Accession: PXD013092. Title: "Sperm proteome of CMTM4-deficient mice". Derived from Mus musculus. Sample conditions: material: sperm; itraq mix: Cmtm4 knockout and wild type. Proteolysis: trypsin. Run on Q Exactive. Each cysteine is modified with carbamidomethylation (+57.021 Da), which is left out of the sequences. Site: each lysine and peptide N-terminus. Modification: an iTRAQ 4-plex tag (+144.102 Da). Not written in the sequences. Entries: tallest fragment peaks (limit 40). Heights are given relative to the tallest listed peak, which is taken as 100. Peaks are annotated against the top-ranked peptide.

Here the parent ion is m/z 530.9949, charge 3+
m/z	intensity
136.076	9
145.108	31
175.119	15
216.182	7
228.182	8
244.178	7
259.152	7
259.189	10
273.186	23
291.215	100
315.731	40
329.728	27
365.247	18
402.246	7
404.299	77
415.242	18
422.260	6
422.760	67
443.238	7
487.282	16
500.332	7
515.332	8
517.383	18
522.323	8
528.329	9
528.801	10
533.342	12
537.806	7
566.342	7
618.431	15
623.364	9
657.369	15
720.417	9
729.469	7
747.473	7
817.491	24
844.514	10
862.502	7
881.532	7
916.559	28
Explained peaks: tag ion = 145.108; b2^2 = 273.186; y1 = 291.215; b3^2 = 329.728; b4^2 = 365.247; y2 = 404.299; b5^2 = 422.760; b6^2 = 487.282; y3 = 517.383; b7-H2O^2 = 528.801; b7^2 = 537.806; y4 = 618.431; y5-H2O = 729.469; y5 = 747.473; b5 = 844.514; y6 = 862.502
First choice: KQLADETLLK
Match probability: 0.99
Chemical formula: C63[13C]9H127N16[15N]3O20; Precursor mass error: -5.6 ppm; Matched intensity: 61%; Bonds covered: 8 of 9; Order not fixed by the main ion series: K1-Q2